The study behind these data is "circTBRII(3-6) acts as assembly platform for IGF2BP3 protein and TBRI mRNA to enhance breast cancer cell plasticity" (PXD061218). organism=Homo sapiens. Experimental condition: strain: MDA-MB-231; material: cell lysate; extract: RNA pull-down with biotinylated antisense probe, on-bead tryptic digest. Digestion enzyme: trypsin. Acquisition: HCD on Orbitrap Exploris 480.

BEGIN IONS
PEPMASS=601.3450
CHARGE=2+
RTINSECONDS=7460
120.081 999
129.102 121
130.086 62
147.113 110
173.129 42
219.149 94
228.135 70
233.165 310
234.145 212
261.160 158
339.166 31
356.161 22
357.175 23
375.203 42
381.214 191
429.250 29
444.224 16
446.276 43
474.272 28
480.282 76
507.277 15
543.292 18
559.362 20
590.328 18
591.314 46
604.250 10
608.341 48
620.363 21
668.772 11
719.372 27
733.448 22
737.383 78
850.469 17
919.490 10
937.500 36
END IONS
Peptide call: [-17.0265]-QFPLIISSVSK [0.99]
Mods: cyclisation to pyroglutamate on the N-terminus; Share of listed intensity explained: 52%; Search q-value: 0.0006; Source protein: U6 snRNA (guanine-N(2))-methyltransferase THUMPD2 (THUMPD2, Q9BTF0); Location: 77-87; Taxon: Homo sapiens; Precursor neutral mass: 1200.675 Da; Order taken from the database: Q1-P3, S7-V9
Peak annotations:
y1 147.11
y2 234.15
y5 507.28
y6 620.36
y7 733.45
b3 356.16
y1-H2O 129.10
y1-NH3 130.09
imm. F 120.08